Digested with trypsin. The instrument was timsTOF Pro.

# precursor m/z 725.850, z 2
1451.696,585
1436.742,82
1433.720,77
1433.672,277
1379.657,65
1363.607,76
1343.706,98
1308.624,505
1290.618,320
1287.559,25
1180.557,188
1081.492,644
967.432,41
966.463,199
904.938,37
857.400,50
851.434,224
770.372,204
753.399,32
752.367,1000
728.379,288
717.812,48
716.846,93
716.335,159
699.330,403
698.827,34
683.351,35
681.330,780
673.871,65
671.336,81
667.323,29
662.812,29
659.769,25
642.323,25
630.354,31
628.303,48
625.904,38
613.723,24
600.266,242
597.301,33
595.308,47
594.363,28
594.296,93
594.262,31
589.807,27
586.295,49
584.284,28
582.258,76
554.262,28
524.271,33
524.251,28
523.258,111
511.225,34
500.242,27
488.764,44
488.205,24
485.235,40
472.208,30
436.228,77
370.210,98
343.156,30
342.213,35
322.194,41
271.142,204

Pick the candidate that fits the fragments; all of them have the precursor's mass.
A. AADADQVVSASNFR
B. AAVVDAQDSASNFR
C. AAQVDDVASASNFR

C fits best. Matches among the b and y ions: 10 for A, 9 for B and 19 for C.

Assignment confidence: secure, 99%
Ion assignments:
* 271.142 = b3
* 322.194 = y2
* 342.213 = a4
* 370.210 = b4
* 436.228 = y3
* 485.235 = b5
* 523.258 = y4
* 582.258 = b6-H2O
* 594.296 = y5
* 600.266 = b6
* 671.336 = a7
* 681.330 = y6
* 699.330 = b7
* 716.846 = p-H2O^2+
* 752.367 = y7
* 770.372 = b8
* 851.434 = y8
* 857.400 = b9
* 966.463 = y9
* 1081.492 = y10
* 1180.557 = y11
* 1290.618 = y12-H2O
* 1308.624 = y12
* 1379.657 = y13